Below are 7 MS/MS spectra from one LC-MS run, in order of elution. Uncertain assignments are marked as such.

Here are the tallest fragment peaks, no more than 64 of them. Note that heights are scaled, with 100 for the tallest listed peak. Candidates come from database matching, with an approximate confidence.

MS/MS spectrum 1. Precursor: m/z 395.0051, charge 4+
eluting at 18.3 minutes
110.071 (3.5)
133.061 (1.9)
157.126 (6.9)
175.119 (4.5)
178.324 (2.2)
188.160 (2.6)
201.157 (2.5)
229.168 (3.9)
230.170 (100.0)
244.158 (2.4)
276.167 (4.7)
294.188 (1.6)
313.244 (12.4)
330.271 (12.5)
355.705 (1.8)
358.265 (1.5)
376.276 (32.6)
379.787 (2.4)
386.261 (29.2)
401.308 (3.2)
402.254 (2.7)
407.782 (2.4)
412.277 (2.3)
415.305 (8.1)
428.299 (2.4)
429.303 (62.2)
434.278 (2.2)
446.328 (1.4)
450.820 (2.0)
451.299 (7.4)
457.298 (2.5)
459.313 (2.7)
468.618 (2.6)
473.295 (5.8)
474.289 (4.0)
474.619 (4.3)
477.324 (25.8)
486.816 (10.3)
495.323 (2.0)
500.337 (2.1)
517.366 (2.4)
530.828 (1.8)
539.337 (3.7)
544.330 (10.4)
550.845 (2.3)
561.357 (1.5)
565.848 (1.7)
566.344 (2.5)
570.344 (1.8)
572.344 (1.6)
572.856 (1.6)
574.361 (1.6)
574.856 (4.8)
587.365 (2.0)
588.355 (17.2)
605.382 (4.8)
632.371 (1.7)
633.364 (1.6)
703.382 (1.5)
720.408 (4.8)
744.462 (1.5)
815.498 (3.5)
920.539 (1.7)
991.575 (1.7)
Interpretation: AK(+229.16)AK(+229.16)DQTK(+229.16)
How sure: very high, 99%
Alternative assignments: n/a
Precursor mass error: -0.2 ppm
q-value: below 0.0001
Protein: Large ribosomal subunit protein eL29 (RPL29, P47914)
Taxon: Homo sapiens
Fragment ions:
230.17,tag ion
294.19,y3-18^2
358.27,y1-18
376.28,y1
401.31,a2
412.28,b2-17
429.30,b2
459.31,y2-18
473.30,int. K(+229.16)D
477.32,y2
486.82,b5^2
500.34,b3
530.83,y5-17^2
539.34,y5^2
544.33,int. AK(+229.16)D
550.85,b6^2
565.85,y6-18^2
566.34,y6-17^2
574.86,y6^2
588.36,y3-17
605.38,y3
703.38,y4-17
720.41,y4

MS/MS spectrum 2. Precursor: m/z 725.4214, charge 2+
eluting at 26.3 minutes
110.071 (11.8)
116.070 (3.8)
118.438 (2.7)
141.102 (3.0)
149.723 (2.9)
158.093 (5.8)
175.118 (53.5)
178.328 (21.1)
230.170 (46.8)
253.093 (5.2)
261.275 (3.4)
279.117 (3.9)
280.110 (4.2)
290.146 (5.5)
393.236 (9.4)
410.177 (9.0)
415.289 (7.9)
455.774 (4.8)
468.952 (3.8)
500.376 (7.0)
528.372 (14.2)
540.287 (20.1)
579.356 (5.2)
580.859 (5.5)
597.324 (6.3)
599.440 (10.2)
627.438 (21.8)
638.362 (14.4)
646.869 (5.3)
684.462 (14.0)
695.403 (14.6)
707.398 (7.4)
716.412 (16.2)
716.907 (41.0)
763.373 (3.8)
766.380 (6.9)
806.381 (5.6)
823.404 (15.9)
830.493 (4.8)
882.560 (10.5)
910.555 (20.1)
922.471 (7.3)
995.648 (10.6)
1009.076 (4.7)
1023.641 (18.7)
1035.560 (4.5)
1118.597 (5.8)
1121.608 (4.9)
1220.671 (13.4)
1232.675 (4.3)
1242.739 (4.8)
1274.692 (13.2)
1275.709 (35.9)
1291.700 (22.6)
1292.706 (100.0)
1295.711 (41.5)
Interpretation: (+229.16)-KGLVGPELHDR
How sure: high, 90%
Alternative assignments: n/a
Precursor mass error: -1.4 ppm
Protein: Plectin (PLEC, Q15149)
Taxon: Homo sapiens
Fragment ions:
110.07,immonium H
158.09,y1-17
175.12,y1
230.17,tag ion
253.09,int. HD
290.15,y2
410.18,y3-17
415.29,b2
455.77,b7^2
500.38,a3
528.37,b3
540.29,y4
580.86,b9^2
599.44,a4
627.44,b4
638.36,b10^2
684.46,b5
716.41,prec-18^2
716.91,prec-17^2
766.38,y6
806.38,y7-17
823.40,y7
882.56,a7
910.56,b7
922.47,y8
995.65,a8
1023.64,b8
1035.56,y9
1275.71,b10

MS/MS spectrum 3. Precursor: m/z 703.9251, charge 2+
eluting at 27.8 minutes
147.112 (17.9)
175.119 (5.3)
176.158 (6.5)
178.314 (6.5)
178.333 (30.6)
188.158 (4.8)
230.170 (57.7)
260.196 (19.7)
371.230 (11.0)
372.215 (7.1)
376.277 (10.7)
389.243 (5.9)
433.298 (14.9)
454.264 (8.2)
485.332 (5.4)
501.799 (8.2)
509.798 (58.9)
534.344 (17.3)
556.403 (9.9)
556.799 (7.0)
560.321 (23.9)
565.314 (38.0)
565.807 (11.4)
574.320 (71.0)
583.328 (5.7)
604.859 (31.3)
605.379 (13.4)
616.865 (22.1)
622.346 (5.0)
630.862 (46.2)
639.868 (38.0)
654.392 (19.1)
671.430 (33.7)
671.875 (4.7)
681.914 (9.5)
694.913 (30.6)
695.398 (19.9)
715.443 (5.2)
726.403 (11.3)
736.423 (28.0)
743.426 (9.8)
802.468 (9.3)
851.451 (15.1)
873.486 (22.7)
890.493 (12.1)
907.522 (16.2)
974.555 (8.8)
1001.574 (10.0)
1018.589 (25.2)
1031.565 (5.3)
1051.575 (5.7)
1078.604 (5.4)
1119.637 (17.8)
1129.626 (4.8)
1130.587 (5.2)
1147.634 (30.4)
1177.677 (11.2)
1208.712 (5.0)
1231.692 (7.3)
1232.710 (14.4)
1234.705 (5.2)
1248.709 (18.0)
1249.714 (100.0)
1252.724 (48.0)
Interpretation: VVK(+229.16)DMATGK(+229.16)
How sure: very high, 99%
Alternative assignments: n/a
Precursor mass error: -0.9 ppm
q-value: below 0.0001
Fragment ions:
230.17,tag ion
376.28,y1
433.30,y2
534.34,y3
556.40,b3
604.86,y7^2
605.38,y4
654.39,y8^2
671.43,b4
736.42,y5
802.47,b5
851.45,y6
974.56,b7
1208.71,y7

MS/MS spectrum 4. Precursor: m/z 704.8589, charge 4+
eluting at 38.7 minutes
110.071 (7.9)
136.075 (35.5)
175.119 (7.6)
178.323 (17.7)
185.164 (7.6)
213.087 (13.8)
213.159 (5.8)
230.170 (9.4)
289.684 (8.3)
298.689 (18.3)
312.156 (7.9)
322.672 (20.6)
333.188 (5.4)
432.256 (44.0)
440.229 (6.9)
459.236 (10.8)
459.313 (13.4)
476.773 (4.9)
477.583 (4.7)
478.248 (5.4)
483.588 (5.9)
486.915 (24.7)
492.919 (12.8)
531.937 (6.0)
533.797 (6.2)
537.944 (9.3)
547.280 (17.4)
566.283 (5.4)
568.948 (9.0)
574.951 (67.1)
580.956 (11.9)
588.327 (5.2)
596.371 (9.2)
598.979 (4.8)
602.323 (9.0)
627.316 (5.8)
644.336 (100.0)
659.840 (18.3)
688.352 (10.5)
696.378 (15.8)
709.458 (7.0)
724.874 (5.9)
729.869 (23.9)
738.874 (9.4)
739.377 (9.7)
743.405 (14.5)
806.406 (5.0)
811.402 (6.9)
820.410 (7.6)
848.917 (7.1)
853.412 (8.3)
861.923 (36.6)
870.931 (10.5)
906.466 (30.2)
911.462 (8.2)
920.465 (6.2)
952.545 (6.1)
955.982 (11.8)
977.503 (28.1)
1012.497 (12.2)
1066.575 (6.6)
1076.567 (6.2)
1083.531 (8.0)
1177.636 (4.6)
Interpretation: K(+229.16)THIQDNHDGTYTVAYVPDVTGR
How sure: moderate, 75%
Alternative assignments: (+229.16)-KTHIQDNHDGTYTVAYVPDVTGR (very low, 20%)
Protein: Filamin-A (FLNA, P21333)
Taxon: Homo sapiens
Fragment ions (first sequence):
110.07,immonium H
136.08,immonium Y
175.12,y1
213.09,int. PD
230.17,tag ion
289.68,b3-18^2
298.69,b3^2
312.16,int. VPD
322.67,y6^2
333.19,y3
432.26,y4
440.23,b9^3
459.24,b10^3
459.31,b2
476.77,b6^2
492.92,b11^3
533.80,b7^2
547.28,y5
580.96,b13^3
596.37,b3
602.32,b8^2
627.32,y6-17
644.34,y6
659.84,b9^2
688.35,b10^2
709.46,b4
729.87,b11-18^2
738.87,b11^2
739.38,b11^2 13C
743.41,y7
811.40,b12-18^2
820.41,b12^2
861.92,b13-18^2
870.93,b13^2
906.47,y8
911.46,b14-18^2
920.47,b14^2
952.55,b6
955.98,b15^2
977.50,y9
1066.58,b7
1076.57,y10
1177.64,y11

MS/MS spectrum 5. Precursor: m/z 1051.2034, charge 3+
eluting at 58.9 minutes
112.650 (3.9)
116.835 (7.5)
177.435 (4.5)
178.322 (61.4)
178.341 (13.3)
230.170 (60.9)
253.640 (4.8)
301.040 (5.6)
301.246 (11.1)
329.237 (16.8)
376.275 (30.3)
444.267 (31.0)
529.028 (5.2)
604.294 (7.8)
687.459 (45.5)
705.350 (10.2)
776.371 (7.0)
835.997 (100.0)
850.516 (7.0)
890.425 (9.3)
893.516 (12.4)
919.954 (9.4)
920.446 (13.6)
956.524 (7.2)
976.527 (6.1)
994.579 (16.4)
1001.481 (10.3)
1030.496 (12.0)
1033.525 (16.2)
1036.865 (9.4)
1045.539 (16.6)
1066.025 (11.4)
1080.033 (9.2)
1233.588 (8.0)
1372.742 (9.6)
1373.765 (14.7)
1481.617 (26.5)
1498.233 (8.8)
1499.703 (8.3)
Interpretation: (+229.16)-VDC(+57.02)TANTNTC(+57.02)N(+0.98)K(+229.16)YGVSGYPTLK(+229.16)
How sure: high, 95%
Alternative assignments: n/a
Precursor mass error: -1.6 ppm
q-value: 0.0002
Protein: Protein disulfide-isomerase A3 (PDIA3, P30101)
Taxon: Homo sapiens
Fragment ions:
230.17,tag ion
301.25,a1
329.24,b1
376.28,y1
444.27,b2
604.29,b3
687.46,y4
705.35,b4
776.37,b5
836.00,y11^2
850.52,y5
890.43,b6
893.52,y12^2
919.95,b12^2
994.58,y7
1001.48,b13^2
1045.54,prec-17^3
1481.62,b11

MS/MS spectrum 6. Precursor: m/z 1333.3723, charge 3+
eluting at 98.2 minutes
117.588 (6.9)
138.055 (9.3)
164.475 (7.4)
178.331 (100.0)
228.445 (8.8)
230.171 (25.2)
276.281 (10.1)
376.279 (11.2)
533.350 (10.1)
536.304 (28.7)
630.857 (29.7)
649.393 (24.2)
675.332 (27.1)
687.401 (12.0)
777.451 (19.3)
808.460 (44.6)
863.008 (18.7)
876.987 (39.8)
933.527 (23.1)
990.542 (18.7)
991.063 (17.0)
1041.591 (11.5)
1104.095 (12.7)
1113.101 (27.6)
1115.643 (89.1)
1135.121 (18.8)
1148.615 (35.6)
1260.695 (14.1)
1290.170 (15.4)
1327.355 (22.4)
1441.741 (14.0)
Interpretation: (+229.16)-MAQDLK(+229.16)DIIEHLNTSGAPADTSDPLQQIC(+57.02)K(+229.16) as its M+1 isotope
How sure: very high, 99%
Alternative assignments: n/a
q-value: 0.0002
Protein: Nuclear pore glycoprotein p62 (NUP62, P37198)
Taxon: Homo sapiens
Fragment ions:
230.17,tag ion
376.28,y1
536.30,y2
630.86,b7^2
649.39,y3
675.33,b4
687.40,b8^2
777.45,y4
808.46,b10^2
876.99,b11^2
933.53,b12^2
990.54,b13^2
1104.10,b16-18^2
1113.10,b16^2
1115.64,y7
1148.62,b17^2
1260.70,b7
1290.17,b20^2
1327.36,prec-17^3
1441.74,b23^2

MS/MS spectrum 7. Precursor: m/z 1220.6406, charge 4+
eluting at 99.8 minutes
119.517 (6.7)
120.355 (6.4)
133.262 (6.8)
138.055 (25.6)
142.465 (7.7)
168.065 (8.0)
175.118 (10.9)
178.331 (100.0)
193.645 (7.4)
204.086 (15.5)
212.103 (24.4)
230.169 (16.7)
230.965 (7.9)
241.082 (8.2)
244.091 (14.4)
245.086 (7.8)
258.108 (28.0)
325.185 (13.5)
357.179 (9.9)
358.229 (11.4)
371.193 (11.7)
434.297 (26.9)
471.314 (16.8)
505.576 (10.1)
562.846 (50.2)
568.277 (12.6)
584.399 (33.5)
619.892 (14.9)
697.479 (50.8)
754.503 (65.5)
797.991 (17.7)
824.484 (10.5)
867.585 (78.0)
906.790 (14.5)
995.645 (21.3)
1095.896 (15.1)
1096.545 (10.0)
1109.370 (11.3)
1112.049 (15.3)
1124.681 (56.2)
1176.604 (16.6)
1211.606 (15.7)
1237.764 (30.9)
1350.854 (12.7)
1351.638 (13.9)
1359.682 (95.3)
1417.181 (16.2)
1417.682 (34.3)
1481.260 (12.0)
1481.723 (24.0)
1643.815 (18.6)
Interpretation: (+229.16)-QILLGIQELLNEPNIQDPAQAEAYTIYC(+57.02)QNRVEYEK(+229.16)R as its M+1 isotope
How sure: low, 45%
Alternative assignments: (+229.16)-QILLGIQELLNEPN(+0.98)IQDPAQAEAYTIYC(+57.02)QNRVEYEK(+229.16)R (very low, 25%); (+229.16)-QILLGIQELLNEPNIQ(+0.98)DPAQAEAYTIYC(+57.02)QNRVEYEK(+229.16)R (very low, 15%); (+229.16)-QILLGIQELLN(+0.98)EPNIQDPAQAEAYTIYC(+57.02)QNRVEYEK(+229.16)R (very low, 5%)
Protein: SUMO-conjugating enzyme UBC9 (UBE2I, P63279)
Taxon: Homo sapiens
Fragment ions (first sequence):
175.12,y1
212.10,int. PN
230.17,tag ion
244.09,int. NE
258.11,int. QE
325.19,int. PNI
357.18,int. LNE
358.23,b1
371.19,int. IQE
471.31,b2
584.40,b3
697.48,b4
754.50,b5
824.48,y4
867.59,b6
906.79,y20^3
995.65,b7
1124.68,b8
1211.61,y17^2
1237.76,b9
1350.85,b10
1359.68,y20^2
1417.18,y21^2
1417.68,y21^2 13C

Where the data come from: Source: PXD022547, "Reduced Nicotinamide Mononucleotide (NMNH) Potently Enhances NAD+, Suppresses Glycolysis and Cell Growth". Material from Homo sapiens was analysed. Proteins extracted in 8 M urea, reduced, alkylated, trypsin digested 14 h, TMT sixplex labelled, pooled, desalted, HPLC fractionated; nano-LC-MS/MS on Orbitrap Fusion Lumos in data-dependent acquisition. The sample: material: cultured cells. Enzyme used for proteolysis: trypsin. MS instrument: Orbitrap Fusion Lumos | fragmentation: HCD.